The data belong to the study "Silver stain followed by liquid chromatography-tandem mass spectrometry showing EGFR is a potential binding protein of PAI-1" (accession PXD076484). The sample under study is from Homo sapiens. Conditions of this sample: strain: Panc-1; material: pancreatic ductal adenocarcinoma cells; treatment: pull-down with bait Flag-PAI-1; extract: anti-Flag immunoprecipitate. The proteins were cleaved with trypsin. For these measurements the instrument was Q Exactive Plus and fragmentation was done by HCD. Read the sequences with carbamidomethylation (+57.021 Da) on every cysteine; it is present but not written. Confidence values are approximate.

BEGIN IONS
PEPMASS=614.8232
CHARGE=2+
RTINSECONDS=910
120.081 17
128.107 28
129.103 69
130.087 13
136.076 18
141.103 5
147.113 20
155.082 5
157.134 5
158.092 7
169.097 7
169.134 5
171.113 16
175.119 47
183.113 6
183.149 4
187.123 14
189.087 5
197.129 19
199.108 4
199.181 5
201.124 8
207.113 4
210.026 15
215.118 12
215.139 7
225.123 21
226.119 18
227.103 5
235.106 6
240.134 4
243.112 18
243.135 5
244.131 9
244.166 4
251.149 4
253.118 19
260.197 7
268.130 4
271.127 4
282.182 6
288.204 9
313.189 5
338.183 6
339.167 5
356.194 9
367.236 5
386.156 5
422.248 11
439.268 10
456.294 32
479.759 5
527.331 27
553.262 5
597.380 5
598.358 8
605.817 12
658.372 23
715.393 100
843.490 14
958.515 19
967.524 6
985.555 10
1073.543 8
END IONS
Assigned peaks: 175.119 is y1, 288.204 is y2, 456.294 is y4, 527.331 is y5, 658.372 is y6, 715.393 is y7, 843.490 is y8, 422.248 is y8²⁺, 958.515 is y9, 479.759 is y9²⁺, 1073.543 is y10, 271.127 is b2, 386.156 is b3, 158.092 is y1-NH3, 439.268 is y4-NH3, 253.118 is b2-H2O, 553.262 is b5-H2O, 128.107 is a1, 243.135 is a2, 605.817 is parent-H2O²⁺, 141.103 is internal-AP-CO, 169.097 is internal-AP, 240.134 is internal-APA, 244.131 is internal-DK, 282.182 is internal-PAL
Suggested sequence: [+42.0106]-IDDKGMAPALR
ID confidence: 90%
Competing matches: -
Chemical formula: C52H89N15O17S
Monoisotopic mass: 1227.6282 Da
Precursor mass error: +3.0 ppm
Intensity explained: 50%
Cleavages seen: 9 of 10
From protein: Plasminogen activator inhibitor 1 (SERPINE1, P05121)
Protein's organism: Homo sapiens